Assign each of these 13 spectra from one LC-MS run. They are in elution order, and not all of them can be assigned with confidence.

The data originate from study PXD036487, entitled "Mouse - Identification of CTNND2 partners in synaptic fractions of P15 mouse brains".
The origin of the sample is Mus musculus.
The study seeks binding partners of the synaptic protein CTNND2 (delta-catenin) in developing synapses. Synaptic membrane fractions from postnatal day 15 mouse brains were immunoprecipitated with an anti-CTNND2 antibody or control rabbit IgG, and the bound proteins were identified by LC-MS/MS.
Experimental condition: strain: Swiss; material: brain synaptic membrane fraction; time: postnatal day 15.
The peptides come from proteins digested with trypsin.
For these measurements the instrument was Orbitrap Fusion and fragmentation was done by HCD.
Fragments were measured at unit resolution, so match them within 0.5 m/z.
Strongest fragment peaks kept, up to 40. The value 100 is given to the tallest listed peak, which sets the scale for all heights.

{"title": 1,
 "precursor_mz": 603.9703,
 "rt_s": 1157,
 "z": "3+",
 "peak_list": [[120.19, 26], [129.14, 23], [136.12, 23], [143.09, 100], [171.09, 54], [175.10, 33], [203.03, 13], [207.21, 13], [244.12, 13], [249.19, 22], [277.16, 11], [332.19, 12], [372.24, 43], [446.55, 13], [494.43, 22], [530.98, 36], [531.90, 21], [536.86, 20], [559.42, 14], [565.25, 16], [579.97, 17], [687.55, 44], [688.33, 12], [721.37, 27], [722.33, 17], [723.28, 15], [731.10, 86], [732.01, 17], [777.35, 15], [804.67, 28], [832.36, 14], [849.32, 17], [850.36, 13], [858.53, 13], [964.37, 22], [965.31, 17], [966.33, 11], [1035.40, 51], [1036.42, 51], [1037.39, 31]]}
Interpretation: DSFSSQATKGKDSVPGAK (confidence 90%)
Share of listed intensity explained: 36% | Bonds covered: 7 of 17 | Protein match: WD repeat-containing protein 91 (Wdr91, Q7TMQ7) | Location: 293-310 | Taxon: Mus musculus | Precursor neutral mass: 1808.889 Da
Fragment matches:
731.10: y15(2+)
687.55: y14(2+)
372.24: y4
175.10: a2
804.67: y16(2+)
120.19: immonium F
129.14: y1-H2O
536.86: y16(3+)
579.97: y12(2+)
832.36: b17(2+)
858.53: y9
203.03: b2
332.19: b3-H2O

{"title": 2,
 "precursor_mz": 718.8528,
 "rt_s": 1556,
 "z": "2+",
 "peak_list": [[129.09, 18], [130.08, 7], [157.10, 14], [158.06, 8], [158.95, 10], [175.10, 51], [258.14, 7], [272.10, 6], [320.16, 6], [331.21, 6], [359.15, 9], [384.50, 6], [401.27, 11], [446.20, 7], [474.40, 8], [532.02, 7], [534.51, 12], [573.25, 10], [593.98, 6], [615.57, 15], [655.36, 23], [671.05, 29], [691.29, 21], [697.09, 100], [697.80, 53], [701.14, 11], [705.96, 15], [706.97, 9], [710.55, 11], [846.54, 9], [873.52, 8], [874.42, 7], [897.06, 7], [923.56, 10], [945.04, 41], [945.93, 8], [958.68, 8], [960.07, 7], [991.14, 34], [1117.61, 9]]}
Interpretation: none found
Precursor neutral mass: 1435.691 Da

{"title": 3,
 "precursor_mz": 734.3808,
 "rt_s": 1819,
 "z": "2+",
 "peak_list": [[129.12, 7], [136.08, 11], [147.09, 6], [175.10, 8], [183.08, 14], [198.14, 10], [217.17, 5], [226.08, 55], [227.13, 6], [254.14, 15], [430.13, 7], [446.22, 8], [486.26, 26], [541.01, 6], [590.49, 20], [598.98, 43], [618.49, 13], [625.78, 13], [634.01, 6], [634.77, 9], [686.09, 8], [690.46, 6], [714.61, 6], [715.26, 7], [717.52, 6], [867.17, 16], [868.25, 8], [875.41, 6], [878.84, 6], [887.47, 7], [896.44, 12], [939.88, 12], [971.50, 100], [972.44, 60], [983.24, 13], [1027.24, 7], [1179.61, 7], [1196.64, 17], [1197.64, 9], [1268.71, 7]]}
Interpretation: VTAPQPAANGDLASR (confidence 90%)
Share of listed intensity explained: 58% | Bonds covered: 6 of 14 | Protein match: Calcium-transporting ATPase type 2C member 1 (Atp2c1, Q80XR2) | Location: 198-212 | Taxon: Mus musculus | Precursor neutral mass: 1466.747 Da
Fragment matches:
971.50: y10
972.44: y10 iso1
598.98: y12(2+)
486.26: y10(2+)
1196.64: y12
254.14: b3-H2O
183.08: b2-H2O
625.78: y13-H2O(2+) or y13-NH3(2+)
618.49: y6
634.77: y13(2+)
1197.64: y12 iso1
446.22: y4
175.10: y1
715.26: y7-NH3
1179.61: y12-NH3

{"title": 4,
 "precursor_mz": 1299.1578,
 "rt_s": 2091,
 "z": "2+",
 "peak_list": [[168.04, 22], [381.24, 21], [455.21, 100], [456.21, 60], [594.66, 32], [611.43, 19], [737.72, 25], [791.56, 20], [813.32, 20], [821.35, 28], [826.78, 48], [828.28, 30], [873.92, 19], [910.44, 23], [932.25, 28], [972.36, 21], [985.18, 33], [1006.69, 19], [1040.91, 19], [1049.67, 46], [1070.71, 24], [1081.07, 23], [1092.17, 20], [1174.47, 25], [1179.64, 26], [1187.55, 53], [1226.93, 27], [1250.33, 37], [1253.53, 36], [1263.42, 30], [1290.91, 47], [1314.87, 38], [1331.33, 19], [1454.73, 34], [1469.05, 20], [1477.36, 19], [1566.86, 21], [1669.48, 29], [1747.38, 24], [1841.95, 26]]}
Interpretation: unknown
Precursor neutral mass: 2596.301 Da

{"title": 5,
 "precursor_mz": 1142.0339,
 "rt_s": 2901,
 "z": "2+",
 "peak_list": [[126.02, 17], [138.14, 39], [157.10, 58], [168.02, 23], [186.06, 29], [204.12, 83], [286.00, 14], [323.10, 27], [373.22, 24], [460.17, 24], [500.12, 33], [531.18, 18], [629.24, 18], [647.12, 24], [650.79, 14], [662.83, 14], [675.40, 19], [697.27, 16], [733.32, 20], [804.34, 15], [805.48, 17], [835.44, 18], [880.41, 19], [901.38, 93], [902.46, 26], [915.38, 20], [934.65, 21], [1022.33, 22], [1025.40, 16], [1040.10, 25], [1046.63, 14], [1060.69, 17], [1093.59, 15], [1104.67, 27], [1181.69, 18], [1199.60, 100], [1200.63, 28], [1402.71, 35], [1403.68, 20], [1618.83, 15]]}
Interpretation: unknown
Precursor neutral mass: 2282.053 Da

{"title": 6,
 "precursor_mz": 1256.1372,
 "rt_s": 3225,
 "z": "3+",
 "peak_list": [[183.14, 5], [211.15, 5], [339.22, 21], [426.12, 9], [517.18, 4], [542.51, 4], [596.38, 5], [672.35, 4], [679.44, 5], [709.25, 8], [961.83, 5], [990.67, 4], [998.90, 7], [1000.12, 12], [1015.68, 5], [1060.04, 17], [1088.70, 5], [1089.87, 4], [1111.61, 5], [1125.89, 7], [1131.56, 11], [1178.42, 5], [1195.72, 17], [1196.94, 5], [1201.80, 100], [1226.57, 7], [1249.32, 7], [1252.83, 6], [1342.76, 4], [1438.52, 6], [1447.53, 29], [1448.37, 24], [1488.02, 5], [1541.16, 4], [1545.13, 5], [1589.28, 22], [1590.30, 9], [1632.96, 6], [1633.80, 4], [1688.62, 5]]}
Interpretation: unknown
Precursor neutral mass: 3765.390 Da

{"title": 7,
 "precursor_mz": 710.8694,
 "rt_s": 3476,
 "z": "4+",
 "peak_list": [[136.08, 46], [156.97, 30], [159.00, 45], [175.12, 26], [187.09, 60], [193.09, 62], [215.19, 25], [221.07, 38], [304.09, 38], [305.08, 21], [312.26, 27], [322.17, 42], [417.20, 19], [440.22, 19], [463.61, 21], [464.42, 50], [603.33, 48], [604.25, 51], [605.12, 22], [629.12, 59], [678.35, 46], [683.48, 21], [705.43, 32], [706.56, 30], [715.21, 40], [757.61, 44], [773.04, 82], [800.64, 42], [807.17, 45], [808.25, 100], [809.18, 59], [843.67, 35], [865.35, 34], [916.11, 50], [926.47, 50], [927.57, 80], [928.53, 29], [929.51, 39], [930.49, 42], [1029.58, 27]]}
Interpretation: unidentified
Precursor neutral mass: 2839.448 Da

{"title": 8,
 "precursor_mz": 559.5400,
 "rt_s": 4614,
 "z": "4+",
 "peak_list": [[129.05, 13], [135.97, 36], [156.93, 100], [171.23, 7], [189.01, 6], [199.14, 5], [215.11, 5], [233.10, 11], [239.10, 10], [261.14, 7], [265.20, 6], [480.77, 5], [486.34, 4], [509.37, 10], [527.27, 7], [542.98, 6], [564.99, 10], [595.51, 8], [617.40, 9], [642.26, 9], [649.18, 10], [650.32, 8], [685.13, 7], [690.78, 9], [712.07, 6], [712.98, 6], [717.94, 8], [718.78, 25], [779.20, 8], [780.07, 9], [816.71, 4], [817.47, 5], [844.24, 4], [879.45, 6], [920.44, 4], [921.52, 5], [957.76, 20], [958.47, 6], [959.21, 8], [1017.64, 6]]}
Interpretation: no confident match
Precursor neutral mass: 2234.131 Da

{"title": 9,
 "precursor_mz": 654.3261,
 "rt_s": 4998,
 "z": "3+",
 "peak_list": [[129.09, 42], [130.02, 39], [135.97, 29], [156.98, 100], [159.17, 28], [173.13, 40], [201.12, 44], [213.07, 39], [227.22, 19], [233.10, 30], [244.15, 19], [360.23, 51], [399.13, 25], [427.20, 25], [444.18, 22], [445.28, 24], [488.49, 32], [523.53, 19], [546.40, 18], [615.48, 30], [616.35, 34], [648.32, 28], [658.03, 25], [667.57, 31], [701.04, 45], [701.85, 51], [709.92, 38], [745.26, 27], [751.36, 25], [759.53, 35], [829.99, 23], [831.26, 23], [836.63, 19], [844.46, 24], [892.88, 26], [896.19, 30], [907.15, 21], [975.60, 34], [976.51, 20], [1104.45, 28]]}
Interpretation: QDSLVQWEMEVCKLPR (confidence 90%)
Share of listed intensity explained: 38% | Bonds covered: 7 of 15 | Protein match: Serine/threonine-protein kinase MARK1 (Mark1, Q8VHJ5) | Location: 749-764 | Taxon: Mus musculus | Precursor neutral mass: 1959.956 Da
Fragment matches:
156.98: y1-H2O
709.92: y11(2+)
759.53: y12(2+)
616.35: y5
975.60: y8
488.49: y8(2+)
159.17: immonium W
648.32: precursor-H2O(3+)
1104.45: y9
427.20: b4-NH3
844.46: y7
444.18: b4
976.51: y8 iso1
836.63: b14-H2O(2+)
244.15: b2

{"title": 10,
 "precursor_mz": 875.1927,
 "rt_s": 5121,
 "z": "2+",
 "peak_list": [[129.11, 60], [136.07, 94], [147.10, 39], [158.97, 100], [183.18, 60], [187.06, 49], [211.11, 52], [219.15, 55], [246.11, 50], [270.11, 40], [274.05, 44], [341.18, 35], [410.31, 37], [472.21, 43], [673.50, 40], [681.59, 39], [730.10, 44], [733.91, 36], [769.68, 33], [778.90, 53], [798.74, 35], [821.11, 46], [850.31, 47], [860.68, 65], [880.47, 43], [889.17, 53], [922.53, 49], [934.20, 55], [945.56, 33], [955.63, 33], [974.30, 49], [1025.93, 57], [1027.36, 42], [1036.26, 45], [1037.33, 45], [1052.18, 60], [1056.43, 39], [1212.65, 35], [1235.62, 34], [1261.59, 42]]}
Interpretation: no reliable match
Precursor neutral mass: 1748.371 Da

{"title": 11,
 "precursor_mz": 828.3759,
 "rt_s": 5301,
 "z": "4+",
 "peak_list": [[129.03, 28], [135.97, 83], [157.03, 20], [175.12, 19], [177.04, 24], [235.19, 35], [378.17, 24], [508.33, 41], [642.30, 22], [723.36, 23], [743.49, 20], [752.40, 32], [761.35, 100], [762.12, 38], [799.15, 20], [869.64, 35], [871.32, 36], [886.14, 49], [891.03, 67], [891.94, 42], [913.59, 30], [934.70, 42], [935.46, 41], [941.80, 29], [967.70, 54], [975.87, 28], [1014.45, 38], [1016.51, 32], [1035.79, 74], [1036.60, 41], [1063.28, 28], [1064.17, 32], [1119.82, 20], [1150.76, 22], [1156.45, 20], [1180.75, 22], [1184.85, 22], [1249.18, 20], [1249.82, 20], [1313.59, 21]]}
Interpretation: unknown
Precursor neutral mass: 3309.474 Da

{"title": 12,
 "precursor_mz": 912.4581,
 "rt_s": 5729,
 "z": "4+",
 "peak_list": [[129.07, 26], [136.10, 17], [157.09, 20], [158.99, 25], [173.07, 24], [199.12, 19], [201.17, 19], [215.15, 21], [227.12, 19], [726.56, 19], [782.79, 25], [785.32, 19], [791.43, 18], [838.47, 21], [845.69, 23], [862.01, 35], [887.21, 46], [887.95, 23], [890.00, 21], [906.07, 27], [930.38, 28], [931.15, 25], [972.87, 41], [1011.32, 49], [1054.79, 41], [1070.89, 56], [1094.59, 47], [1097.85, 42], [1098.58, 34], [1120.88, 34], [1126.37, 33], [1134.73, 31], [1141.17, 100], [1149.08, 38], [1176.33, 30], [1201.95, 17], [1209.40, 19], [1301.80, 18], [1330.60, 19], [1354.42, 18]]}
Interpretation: unassigned
Precursor neutral mass: 3645.803 Da

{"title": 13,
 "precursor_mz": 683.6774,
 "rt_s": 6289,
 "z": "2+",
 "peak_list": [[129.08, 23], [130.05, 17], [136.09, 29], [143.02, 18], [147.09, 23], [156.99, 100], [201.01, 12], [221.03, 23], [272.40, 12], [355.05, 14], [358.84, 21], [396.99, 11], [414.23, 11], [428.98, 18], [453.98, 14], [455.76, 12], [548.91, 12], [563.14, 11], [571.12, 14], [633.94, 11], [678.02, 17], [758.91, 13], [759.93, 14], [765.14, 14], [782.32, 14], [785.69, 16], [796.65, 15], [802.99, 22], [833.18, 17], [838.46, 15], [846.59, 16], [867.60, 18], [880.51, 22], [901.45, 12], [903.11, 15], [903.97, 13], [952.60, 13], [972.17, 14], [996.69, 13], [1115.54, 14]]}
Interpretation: unidentified
Precursor neutral mass: 1365.340 Da